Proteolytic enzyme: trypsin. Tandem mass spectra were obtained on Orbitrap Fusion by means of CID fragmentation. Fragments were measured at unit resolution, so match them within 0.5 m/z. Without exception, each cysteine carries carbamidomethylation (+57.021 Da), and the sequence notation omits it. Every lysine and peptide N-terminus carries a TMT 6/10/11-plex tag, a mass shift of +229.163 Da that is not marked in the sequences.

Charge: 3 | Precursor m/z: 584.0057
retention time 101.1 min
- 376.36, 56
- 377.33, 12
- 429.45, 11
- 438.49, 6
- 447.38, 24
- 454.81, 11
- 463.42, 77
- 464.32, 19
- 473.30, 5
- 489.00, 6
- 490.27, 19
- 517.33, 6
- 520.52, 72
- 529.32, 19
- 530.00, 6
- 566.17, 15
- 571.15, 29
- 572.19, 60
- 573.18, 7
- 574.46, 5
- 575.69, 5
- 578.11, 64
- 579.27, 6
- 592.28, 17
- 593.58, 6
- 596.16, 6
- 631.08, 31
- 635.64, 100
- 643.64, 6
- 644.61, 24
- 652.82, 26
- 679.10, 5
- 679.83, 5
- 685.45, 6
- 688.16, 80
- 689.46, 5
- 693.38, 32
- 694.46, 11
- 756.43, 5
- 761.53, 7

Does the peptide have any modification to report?
The answer is no.

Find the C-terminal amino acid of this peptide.
Lysine, written K.

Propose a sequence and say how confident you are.
EALAAATSLTESK (prob. 99%)

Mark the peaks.
| m/z | ion |
|---|---|
| 635.64 | b11-H2O^2+ |
| 688.16 | b12^2+ |
| 463.42 | y2 |
| 520.52 | b9-H2O^2+ |
| 578.11 | precursor-H2O^3+ |
| 376.36 | y1 |
| 693.38 | y4 |
| 447.38 | y6^2+ |
| 644.61 | b11^2+ |
| 529.32 | b9^2+ |
| 464.32 | y2 M+1 |
| 592.28 | y3 |
| 377.33 | y1 M+1 |
| 694.46 | y4 M+1 |
| 429.45 | b7^2+ |
| 685.45 | b5 |
| 756.43 | b6 |
| 574.46 | y3-H2O |

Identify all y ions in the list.
y1, y2, y3, y4 and y6.